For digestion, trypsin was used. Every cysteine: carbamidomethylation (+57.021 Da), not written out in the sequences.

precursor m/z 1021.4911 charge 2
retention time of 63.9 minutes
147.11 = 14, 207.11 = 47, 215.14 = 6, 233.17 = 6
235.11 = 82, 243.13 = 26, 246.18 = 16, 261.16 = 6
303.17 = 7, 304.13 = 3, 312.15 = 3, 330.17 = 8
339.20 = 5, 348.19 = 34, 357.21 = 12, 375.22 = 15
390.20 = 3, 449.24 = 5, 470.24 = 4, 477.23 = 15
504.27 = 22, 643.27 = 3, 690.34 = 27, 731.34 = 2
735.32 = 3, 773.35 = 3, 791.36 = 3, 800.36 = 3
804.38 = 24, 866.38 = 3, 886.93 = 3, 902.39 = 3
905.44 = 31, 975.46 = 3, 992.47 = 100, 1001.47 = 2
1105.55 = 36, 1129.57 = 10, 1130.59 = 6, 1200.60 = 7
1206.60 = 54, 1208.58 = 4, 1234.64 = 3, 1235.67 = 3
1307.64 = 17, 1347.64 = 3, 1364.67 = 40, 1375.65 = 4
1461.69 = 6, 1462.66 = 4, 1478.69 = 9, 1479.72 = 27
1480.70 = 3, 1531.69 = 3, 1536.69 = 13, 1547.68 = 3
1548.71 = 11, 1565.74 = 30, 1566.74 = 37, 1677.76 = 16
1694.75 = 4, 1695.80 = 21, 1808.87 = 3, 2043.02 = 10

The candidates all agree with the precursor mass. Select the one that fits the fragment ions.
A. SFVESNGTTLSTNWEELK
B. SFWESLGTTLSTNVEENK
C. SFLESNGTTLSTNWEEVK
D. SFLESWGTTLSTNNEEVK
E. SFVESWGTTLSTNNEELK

The answer is C. Matched fragment ions of the b and y series: 2 for A, 4 for B, 16 for C, 10 for D and 2 for E.

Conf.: 99%
Peaks accounted for:
147.11: y1
207.11: a2
215.14: int. TL
233.17: int. FL-28
235.11: b2
243.13: int. LE
246.18: y2
261.16: int. FL
348.19: b3
357.21: y3-18
375.22: y3
390.20: int. FLE
449.24: a4
477.23: b4
504.27: y4
690.34: y5
731.34: y13-17(2+)
804.38: y6
905.44: y7
992.47: y8
1105.55: y9
1206.60: y10
1307.64: y11
1347.64: y12-17
1364.67: y12
1461.69: y13-17
1548.71: y14-17
1565.74: y14
1566.74: y14+i
1677.76: y15-17